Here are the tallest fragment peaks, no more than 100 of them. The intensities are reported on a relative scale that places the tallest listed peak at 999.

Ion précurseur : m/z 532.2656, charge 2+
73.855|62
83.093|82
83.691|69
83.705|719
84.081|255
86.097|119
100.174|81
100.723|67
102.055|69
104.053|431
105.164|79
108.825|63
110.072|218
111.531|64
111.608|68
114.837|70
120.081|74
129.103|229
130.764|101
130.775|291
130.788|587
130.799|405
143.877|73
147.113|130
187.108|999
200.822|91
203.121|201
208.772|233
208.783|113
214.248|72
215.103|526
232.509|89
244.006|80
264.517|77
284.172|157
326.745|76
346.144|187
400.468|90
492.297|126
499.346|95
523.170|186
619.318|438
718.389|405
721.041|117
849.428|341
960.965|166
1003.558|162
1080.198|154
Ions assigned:
| m/z | ion |
|---|---|
| 147.113 | y1 |
| 284.172 | y2 |
| 619.318 | y5 |
| 718.389 | y6 |
| 849.428 | y7 |
| 215.103 | b2 |
| 346.144 | b3 |
| 129.103 | y1-H2O |
| 187.108 | a2 |
| 84.081 | immonium K-NH3 |
| 104.053 | immonium M |
| 110.072 | immonium H |
| 120.081 | immonium F |
Leading candidate: DVMVSTFHK
Assignment confidence: very high, 99%
Not ruled out: n/a
Calculated mass: 1062.5168 Da | Precursor mass error: -0.2 ppm | Share of listed intensity explained: 46% | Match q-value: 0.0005 | Measured neutral mass: 1062.517 Da | Stretches of unproven order: D1-V2, S5-F7

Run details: The biological material was derived from Homo sapiens. Sample conditions: material: leukemic blasts; clinical group: acute myeloid leukemia; extract: MHC class I peptides. No protease digestion was performed before the peptides were measured. Acquired on Q Exactive HF.